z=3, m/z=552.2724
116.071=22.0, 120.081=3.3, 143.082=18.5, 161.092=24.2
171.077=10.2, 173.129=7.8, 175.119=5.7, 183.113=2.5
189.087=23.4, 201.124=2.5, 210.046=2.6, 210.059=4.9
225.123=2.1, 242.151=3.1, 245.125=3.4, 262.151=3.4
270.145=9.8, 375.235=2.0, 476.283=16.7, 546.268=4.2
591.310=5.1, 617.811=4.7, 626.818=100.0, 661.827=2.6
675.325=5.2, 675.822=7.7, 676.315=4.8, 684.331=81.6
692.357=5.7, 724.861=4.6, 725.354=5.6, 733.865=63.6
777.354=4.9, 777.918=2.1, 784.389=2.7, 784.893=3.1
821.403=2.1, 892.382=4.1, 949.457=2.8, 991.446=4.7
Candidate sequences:
  STVN[Deamidated]FRQETDTISR, 99%
PTMs: deamidation on N4; Error: -0.3 ppm; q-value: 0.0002; Protein match: Slr1855 protein (slr1855, P73606)
Identified fragments: 626.82 y10^2+, 684.33 y11^2+, 733.87 y12^2+, 161.09 a2, 189.09 b2, 476.28 y4, 171.08 b2-18, 270.15 b3-18, 173.13 internal TV-28, 675.82 y11-17^2+, 692.36 y6, 175.12 y1, 725.35 y12-17^2+, 675.33 y6-17, 591.31 y5, 617.81 y10-18^2+, 724.86 y12-18^2+, 546.27 precursor-18^3+, 262.15 y2, 245.13 y2-17, 120.08 imm(F), 784.89 y13^2+ 13C, 949.46 y8, 784.39 y13^2+, 183.11 internal TV-18, 201.12 internal TV, 821.40 y7, 375.24 y3

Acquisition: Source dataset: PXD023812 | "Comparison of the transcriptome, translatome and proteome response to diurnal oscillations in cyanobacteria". The origin of the sample is Synechocystis sp. PCC 6803 substr. GT-I. Conditions of this sample: strain: PCC 6803 substrain GT-I; material: cells; medium: BG-11; setting: turbidostat photobioreactor, artificial day-night light regime, 7% CO2. The digest was prepared with trypsin. Recorded with HCD fragmentation (instrument: Q Exactive HF).